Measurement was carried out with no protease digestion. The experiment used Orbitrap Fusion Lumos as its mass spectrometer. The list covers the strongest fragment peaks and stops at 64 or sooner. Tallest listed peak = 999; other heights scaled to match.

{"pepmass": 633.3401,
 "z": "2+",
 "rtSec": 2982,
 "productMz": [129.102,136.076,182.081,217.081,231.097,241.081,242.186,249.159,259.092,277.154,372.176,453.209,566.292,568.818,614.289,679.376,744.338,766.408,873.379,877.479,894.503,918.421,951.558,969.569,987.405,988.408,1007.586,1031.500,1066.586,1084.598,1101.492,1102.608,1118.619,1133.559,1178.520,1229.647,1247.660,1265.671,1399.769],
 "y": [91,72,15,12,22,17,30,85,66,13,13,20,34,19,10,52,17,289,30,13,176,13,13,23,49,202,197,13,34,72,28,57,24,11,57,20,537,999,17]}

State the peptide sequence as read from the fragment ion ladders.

The precursor is at m/z 633.3401, its charge is 2+, and its neutral mass is 1264.666 Da.

In the y series, reading runs from the C-terminus and begins at water plus a proton (19.018):
y1 182.081: +163.063 = Y
y3 453.209: +271.128 = perhaps D + R (order unknown)
y4 566.292: +113.083 = L/I
y5 679.376: +113.084 = L/I
y6 766.408: +87.032 = S
y7 894.503: +128.095 = K
y8 1007.586: +113.083 = L/I
How far from the last y ion to MH+? 258.09 = possibly E + E

Take a proton (1.007) as the start and read the b series from the N-terminus:
b2 259.092: +258.085 = possibly E + E
b3 372.176: +113.084 = L/I
b? 969.569: +597.393 = a gap that this step does not resolve
b? 1084.598: +115.029 = D
What is left from the last b ion to MH+ less water: 163.06 = Y

Joining the ladders at b 969.569 and y 453.209: 156.10 = R

Combined: [gap 258.085]LKSLLRDY. These steps give only the mass of each gap. I and L are not distinguished.

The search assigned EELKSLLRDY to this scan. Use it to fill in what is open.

The gap of 258.085 is EE, calculated 258.085.
Total: 1264.666 Da calculated, 1264.666 Da from the precursor.

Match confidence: 99%
Identified fragments: {"Imm-Y": 136.076, "y1": 182.081, "a2": 231.097, "b2-H2O": 241.081, "b2": 259.092, "b3": 372.176, "y3": 453.209, "y4": 566.292, "y9^2+": 568.818, "y5": 679.376, "y6": 766.408, "y7-NH3": 877.479, "y7": 894.503, "b8-H2O": 951.558, "b8": 969.569, "y8": 1007.586, "b9-H2O": 1066.586, "b9": 1084.598, "y9-H2O": 1118.619, "p": 1265.671}